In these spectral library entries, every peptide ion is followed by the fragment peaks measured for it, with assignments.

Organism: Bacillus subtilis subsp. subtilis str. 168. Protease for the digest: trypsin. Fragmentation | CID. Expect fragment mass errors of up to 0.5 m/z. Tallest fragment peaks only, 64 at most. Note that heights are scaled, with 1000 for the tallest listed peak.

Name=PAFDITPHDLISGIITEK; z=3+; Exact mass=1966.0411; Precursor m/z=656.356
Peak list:
431.3 (115) <b4+>
440.2 (37)
490.5 (56) <y4+>
497.9 (305) <b9++>
499.0 (45)
525.4 (34)
540.7 (54)
544.4 (46) <b5+>
554.5 (260) <b10++>
555.5 (34)
597.7 (40)
611.1 (86) <b11++>
613.4 (122) <y11++>
614.0 (57)
618.4 (45)
627.5 (33)
628.5 (46)
638.5 (147)
639.5 (83)
640.5 (49)
641.5 (48)
644.3 (66)
645.3 (146) <b6+>
646.3 (43) <b6+ isotope>
647.4 (53)
662.1 (91) <y12++>
683.1 (44)
712.7 (107) <y13++>
725.6 (61)
739.8 (43)
747.6 (262) <y7+>
748.5 (78) <y7+ isotope>
749.7 (47)
759.9 (46)
760.7 (43)
762.2 (33)
769.2 (213) <y14++>
770.1 (47)
776.4 (47)
777.2 (47)
802.5 (162)
803.1 (91)
817.8 (54)
826.5 (204) <y15++>
827.3 (72)
831.8 (38)
840.9 (40)
860.6 (157) <y8+>
861.7 (53) <y8+ isotope>
876.8 (61)
882.7 (52)
883.7 (34)
889.8 (39)
891.1 (63)
891.8 (37)
898.7 (48)
900.3 (1000) <y16++>
901.2 (193)
927.0 (37)
935.8 (225) <y17++>
936.7 (48)
973.6 (80) <y9+>
1088.7 (89) <y10+>
1323.0 (35)
Assignment confidence: 0.99